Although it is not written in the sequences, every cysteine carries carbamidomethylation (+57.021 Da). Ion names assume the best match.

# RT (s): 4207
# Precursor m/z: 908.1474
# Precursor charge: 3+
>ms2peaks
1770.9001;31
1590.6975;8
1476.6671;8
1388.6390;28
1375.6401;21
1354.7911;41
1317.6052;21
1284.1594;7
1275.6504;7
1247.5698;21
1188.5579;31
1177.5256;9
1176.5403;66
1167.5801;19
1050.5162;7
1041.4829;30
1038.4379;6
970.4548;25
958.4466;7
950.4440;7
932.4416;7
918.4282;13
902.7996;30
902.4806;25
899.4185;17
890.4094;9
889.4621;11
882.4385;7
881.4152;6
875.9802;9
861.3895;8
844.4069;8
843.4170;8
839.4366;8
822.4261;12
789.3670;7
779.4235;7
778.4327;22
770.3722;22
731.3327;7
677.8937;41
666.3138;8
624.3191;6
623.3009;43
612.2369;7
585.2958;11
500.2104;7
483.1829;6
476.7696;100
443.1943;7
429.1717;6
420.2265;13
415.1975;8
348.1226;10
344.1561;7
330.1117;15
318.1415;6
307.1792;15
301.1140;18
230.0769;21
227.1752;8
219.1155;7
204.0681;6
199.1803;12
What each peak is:
| m/z | ion |
|---|---|
| 301.1140 | int. GNE |
| 307.1792 | y(5)(2+) |
| 420.2265 | y(7)(2+) |
| 476.7696 | y(8)(2+) |
| 778.4327 | y(13)(2+) |
| 822.4261 | y(7)-NH3 |
| 882.4385 | b(8) |
| 1167.5801 | b(11) |
| 1770.9001 | b(16) |
Top candidate: RQSPLGNEGIDYLVLDIPEQGPRR
Posterior probability: 60%
Other contenders: another sequence or form (prob. 40%)
Looks chimeric with: LINTGAAPEYMAYQFK, 2+, precursor 908.95. Ions: b(2) 227.1752, y(7) 950.4440, y(9) 1176.5403, y(10) 1247.5698, y(12) 1375.6401

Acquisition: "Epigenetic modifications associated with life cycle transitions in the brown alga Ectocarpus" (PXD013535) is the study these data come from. The sample was prepared from Ectocarpus siliculosus. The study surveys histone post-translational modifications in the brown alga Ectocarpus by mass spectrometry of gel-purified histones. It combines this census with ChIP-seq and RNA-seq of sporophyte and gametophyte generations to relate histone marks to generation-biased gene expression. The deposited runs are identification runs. The sample: strain: Ec32; material: histones from isolated nuclei; extract: acid-extracted histones, SDS-PAGE gel band, protease digest. Protease for the digest: trypsin. The spectra come from Q Exactive HF-X, and fragmentation was by HCD.